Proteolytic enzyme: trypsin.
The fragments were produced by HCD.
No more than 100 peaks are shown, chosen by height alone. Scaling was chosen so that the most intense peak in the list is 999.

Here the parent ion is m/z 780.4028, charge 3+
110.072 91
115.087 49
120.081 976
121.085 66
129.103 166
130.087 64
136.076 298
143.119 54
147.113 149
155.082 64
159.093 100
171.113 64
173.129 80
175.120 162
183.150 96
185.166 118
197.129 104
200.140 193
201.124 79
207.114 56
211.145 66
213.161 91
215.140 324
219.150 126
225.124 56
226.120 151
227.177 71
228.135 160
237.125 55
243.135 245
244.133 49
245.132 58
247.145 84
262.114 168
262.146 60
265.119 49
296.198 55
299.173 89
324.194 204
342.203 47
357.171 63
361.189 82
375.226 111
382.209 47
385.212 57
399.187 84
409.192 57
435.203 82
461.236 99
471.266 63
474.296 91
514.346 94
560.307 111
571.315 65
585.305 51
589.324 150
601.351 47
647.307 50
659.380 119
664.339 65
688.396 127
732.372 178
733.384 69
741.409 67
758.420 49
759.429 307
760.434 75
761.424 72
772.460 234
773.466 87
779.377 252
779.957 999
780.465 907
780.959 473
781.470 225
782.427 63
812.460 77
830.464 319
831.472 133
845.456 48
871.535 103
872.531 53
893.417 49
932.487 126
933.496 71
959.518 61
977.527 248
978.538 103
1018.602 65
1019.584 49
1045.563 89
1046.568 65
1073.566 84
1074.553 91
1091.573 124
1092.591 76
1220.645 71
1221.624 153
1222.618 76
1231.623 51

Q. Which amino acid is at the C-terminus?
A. The residue is lysine (K).

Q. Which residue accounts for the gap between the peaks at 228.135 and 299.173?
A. Subtraction gives 71.038, which matches the residue mass of alanine (A) (71.037).

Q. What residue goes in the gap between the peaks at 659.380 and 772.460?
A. Subtraction gives 113.080, which matches the residue mass of leucine or isoleucine (L/I) (113.084).

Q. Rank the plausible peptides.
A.
1. NLATYTPSVDMGAFVIVVNAEK (confidence 99%)

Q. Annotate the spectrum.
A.
147.113 → y(1)+
461.236 → y(4)+
560.307 → y(5)+
659.380 → y(6)+
772.460 → y(7)+
871.535 → y(8)+
1018.602 → y(9)+
228.135 → b(2)+
299.173 → b(3)+
664.339 → b(6)+
129.103 → y(1)-H2O+
130.087 → y(1)-NH3+
382.209 → b(4)-H2O+
647.307 → b(6)-NH3+
200.140 → a(2)+
385.212 → internal-TPSV
399.187 → internal-PSVD
120.081 → Imm-F
136.076 → Imm-Y
121.085 → Imm-F isotope
773.466 → y(7)+ isotope
872.531 → y(8)+ isotope